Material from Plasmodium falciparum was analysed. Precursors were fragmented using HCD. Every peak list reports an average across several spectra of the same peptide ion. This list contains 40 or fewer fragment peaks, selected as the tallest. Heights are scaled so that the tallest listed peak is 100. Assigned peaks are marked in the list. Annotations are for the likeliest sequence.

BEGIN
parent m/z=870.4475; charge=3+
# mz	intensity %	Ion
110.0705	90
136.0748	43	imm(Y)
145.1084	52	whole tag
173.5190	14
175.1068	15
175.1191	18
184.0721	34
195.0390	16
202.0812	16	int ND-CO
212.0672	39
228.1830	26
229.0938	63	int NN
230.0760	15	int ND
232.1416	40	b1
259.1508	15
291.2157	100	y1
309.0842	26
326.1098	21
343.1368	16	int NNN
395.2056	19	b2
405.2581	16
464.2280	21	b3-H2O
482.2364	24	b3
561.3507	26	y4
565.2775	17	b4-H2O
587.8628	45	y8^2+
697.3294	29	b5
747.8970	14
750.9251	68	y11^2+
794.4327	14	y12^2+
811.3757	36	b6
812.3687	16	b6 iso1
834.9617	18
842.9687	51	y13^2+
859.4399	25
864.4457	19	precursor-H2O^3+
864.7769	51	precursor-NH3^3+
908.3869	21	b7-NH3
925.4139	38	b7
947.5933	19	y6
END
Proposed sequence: [+144.1021]-SYSTNNNPSPNDNLNK[+144.1021]GNVK[+144.1021], almost certain
PTMs: an iTRAQ 4-plex tag on the N-terminus, an iTRAQ 4-plex tag on K16 and an iTRAQ 4-plex tag on K20; Chemical formula: C101[13C]9H177N32[15N]3O38; Monoisotopic mass: 2608.3207 Da; Matched intensity: 69%; Order taken from the database: T4-N5, P10-D12, N13-L14, N15-K16, G17-V19